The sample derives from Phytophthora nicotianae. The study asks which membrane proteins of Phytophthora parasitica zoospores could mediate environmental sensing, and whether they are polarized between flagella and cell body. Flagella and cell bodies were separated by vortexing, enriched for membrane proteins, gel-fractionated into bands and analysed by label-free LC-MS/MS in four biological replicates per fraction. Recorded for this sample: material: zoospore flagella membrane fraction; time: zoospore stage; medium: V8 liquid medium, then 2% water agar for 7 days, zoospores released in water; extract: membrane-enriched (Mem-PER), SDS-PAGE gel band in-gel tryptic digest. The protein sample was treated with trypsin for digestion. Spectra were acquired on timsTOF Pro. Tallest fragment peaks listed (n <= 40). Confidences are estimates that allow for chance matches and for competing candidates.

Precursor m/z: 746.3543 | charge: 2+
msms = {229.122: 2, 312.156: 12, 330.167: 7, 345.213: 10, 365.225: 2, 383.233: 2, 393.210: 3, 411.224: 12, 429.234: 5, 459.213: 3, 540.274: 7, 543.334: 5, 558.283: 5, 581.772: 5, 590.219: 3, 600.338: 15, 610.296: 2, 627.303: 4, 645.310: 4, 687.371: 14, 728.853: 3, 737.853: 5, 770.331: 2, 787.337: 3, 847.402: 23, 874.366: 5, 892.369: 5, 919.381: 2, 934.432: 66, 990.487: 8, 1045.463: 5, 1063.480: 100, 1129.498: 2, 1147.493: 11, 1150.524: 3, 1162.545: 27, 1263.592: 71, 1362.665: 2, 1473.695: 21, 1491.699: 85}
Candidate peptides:
* EVTVESC[Carbamidomethyl]SGPTPTK, 99%
Chemical formula: C61H102N16O25S; Calculated mass: 1490.6923 Da; Precursor mass error: +1.2 ppm; Share of listed intensity explained: 90%; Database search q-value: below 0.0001; Measured neutral mass: 1490.694 Da; Order not fixed by the main ion series: G9-T11, P12-K14
Assigned peaks: 229.122 -> b2 | 312.156 -> b3-H2O | 330.167 -> b3 | 345.213 -> y3 | 411.224 -> b4-H2O | 429.234 -> b4 | 459.213 -> y9-NH3^2 | 540.274 -> b5-H2O | 558.283 -> b5 | 581.772 -> y11^2 | 600.338 -> y6 | 627.303 -> b6-H2O | 645.310 -> b6 | 687.371 -> y7 | 737.853 -> prec-NH3^2 | 787.337 -> b7-H2O | 847.402 -> y8 | 874.366 -> b8-H2O | 892.369 -> b8 | 934.432 -> y9 | 1045.463 -> y10-H2O | 1063.480 -> y10 | 1129.498 -> b11-H2O | 1147.493 -> b11 | 1162.545 -> y11 | 1263.592 -> y12 | 1362.665 -> y13 | 1491.699 -> prec